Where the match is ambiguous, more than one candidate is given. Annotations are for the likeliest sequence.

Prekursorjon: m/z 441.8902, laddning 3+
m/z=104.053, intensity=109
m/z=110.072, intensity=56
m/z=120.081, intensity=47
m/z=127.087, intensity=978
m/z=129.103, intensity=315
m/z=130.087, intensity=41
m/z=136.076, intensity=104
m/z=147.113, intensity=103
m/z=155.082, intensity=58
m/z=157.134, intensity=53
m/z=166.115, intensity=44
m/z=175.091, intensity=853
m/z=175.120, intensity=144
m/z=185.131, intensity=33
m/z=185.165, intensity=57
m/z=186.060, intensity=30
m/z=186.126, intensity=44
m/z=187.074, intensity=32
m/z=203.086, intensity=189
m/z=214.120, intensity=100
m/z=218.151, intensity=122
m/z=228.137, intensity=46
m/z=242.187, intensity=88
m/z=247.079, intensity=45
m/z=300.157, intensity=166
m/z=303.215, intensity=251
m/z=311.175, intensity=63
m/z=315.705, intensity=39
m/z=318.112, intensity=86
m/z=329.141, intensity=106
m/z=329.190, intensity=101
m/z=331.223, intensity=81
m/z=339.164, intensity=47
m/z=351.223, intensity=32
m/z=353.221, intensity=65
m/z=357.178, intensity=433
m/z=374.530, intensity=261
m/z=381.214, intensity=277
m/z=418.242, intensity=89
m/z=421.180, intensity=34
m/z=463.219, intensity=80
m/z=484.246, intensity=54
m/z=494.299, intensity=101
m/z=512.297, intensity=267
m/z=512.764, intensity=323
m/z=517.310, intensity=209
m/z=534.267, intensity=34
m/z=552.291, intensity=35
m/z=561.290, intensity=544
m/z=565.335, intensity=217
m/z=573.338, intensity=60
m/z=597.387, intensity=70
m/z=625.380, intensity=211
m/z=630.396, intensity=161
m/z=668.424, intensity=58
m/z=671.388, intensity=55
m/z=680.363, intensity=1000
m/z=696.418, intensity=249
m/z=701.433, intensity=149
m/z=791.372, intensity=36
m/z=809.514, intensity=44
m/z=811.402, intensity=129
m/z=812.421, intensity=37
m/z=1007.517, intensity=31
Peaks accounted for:
m/z 175.120: y1
m/z 331.223: y2
m/z 166.115: y2++
m/z 512.764: y9++
m/z 561.290: y10++
m/z 374.530: y10+++
m/z 203.086: b2
m/z 552.291: y10-H2O++
m/z 175.091: a2
m/z 300.157: int ALD
m/z 463.219: int YALD
m/z 104.053: immonium M
m/z 136.076: immonium Y
Candidate sequences: {"AMPGSSYALDRR": "90%"}
Modifications: none
Calculated mass: 1322.6401 Da
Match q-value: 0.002
Taxon: Nitratidesulfovibrio vulgaris
Observed mass: 1322.649 Da
Order not shown by the fragments: A1-M2, G4-D10
Probably co-isolated: AMDAIYAK/2 at m/z 441.73, with y1 147.113, y2 218.151, b3 318.112, y3 381.214, y4 494.299, y5 565.335, y6 680.363, y7 811.402

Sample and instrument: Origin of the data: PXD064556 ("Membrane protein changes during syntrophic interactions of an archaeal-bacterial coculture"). The study covers Nitratidesulfovibrio vulgaris str. Hildenborough and Methanococcus maripaludis S2. Sample details: material: whole cells; medium: CCMA medium, anaerobic, 37 °C; time: stationary phase. Digestion enzyme: trypsin. The mass spectrometer used was Orbitrap Exploris 480, with HCD as the fragmentation method.